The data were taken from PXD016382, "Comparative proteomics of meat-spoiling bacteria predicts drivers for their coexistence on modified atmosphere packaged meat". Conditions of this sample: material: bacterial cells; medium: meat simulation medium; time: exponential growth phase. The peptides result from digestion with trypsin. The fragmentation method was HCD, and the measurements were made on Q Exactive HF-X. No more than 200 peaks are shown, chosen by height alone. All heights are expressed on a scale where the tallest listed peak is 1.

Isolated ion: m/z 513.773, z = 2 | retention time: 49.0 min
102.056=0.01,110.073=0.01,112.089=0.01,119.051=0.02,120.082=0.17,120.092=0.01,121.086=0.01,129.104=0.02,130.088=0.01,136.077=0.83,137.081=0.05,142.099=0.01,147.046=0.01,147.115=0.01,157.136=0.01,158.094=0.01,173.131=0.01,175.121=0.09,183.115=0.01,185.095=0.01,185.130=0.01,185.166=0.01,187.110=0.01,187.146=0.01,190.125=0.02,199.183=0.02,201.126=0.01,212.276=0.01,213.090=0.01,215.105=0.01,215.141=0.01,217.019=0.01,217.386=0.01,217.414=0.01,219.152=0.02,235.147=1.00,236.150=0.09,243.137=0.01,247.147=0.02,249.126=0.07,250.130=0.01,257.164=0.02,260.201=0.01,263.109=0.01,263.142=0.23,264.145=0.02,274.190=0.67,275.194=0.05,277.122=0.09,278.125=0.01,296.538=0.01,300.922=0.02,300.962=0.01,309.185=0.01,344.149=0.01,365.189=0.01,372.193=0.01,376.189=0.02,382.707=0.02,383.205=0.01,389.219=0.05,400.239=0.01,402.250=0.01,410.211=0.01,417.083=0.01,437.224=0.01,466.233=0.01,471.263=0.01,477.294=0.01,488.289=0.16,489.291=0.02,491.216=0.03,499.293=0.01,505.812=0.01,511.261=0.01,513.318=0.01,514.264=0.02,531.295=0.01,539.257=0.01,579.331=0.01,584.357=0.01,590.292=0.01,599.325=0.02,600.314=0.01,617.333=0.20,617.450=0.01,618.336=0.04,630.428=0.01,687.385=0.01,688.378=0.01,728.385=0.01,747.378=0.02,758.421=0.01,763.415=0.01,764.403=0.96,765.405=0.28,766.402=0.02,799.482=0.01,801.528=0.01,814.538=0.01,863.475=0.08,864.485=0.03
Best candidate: YVFEVDVR, confident, 99%
Chemical formula: C48H71N11O14
Calculated monoisotopic mass: 1025.5182 Da
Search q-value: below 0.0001
Measured neutral mass: 1025.531 Da
Fragment matches: a2 (235.147), y6 (764.403), immonium Y (136.077), y2 (274.190), y6 isotope (765.405), b2 (263.142), y5 (617.333), immonium F (120.082), y4 (488.289), y1 (175.121), FE internal (277.122), a2 isotope (236.150), y7 (863.475), FE-CO internal (249.126), y3 (389.219), y2 isotope (275.194), immonium Y isotope (137.081), y5 isotope (618.336), FEVD internal (491.216), y7 isotope (864.485), VF-CO internal (219.152), y4 isotope (489.291), y2-NH3 (257.164), VFE internal (376.189), y6 2nd isotope (766.402), b2 isotope (264.145), y6-NH3 (747.378), y6 2+ (382.707), y5-H2O (599.325), VF internal (247.147), b3 (410.211), y3-NH3 (372.193), y1-NH3 (158.094), y4-NH3 (471.263), a4 (511.261), immonium F isotope (121.086), EVD internal (344.149), immonium E (102.056), FE internal isotope (278.125), b4 (539.257), VD internal (215.105), VD-CO internal (187.110), y6 2+ isotope (383.205), FE-CO internal isotope (250.130), immonium R-NH3 (112.089)